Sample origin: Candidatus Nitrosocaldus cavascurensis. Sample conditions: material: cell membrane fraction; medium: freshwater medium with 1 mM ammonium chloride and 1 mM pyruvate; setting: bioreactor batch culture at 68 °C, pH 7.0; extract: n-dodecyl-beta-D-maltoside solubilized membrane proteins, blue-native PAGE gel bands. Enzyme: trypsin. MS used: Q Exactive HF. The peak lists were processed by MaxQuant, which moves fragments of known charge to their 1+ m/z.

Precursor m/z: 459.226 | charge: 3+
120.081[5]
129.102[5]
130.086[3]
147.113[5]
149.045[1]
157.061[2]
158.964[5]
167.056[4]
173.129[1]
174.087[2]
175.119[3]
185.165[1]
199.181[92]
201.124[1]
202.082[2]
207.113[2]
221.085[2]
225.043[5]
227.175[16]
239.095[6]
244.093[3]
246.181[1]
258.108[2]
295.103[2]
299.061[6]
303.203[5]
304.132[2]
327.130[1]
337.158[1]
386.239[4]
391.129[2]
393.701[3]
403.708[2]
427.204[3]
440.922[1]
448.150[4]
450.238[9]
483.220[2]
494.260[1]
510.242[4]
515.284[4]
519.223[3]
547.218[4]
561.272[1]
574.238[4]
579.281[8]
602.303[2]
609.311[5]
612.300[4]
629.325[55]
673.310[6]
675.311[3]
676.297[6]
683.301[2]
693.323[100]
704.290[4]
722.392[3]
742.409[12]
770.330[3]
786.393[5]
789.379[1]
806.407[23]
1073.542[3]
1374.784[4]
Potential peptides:
1. NSTSSIIVM(ox)HDR | highly likely
PTMs: oxidation on M9 | Matched intensity: 13% | Backbone bonds with an ion: 8 of 11 | Protein's organism: Candidatus Nitrosocaldus | Stretches of unproven order: N1-S2, H10-D11
Peak annotations:
174.087,a_2
175.119,y_1
202.082,b_2
337.158,y_5(2+)
393.701,y_6(2+)
427.204,y_3
450.238,y_7(2+)
510.242,y_4-64
574.238,y_4
579.281,y_10-17(2+)
609.311,y_5-64
673.310,y_5
722.392,y_6-64
786.393,y_6
1073.542,y_9